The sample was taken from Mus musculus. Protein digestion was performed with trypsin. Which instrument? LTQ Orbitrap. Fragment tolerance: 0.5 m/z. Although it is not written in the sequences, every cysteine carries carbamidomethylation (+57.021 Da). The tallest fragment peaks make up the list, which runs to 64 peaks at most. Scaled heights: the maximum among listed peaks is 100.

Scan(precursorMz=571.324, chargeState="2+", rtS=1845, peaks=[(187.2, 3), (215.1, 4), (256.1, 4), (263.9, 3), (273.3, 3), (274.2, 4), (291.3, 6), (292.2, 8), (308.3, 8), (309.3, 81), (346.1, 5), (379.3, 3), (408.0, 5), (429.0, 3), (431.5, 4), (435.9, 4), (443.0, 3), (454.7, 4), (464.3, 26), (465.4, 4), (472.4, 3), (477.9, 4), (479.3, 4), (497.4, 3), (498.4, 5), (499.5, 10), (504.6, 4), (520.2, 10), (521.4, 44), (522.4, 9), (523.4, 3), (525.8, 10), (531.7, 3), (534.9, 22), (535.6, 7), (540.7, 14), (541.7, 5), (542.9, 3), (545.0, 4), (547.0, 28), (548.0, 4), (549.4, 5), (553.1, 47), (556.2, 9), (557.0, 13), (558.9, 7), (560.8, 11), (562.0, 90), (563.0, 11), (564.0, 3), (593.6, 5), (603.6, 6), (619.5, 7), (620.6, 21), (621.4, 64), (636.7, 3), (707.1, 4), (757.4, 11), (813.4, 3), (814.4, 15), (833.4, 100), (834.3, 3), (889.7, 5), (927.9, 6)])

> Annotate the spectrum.
187.2: a2; 215.1: b2; 291.3: y2-H2O; 292.2: y2-NH3; 309.3: y2; 464.3: y8++; 521.4: y4; 562.0: prec-H2O++; 620.6: y5; 621.4: b6; 757.4: y6; 814.4: y7; 833.4: b8; 834.3: b8 isotope

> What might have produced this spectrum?
TLIGHVPDQR[+6.0201]
Chance of being right: 0.99
Could also be: -

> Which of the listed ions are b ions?
b2, b6 and b8.

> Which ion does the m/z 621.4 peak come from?
The annotation at m/z 621.4 is b6, which stands for the first 6 residues (TLIGHV), charge 1+.

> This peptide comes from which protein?
Phosphoenolpyruvate carboxykinase [GTP], mitochondrial (Pck2, Q8BH04), residues 235 to 244.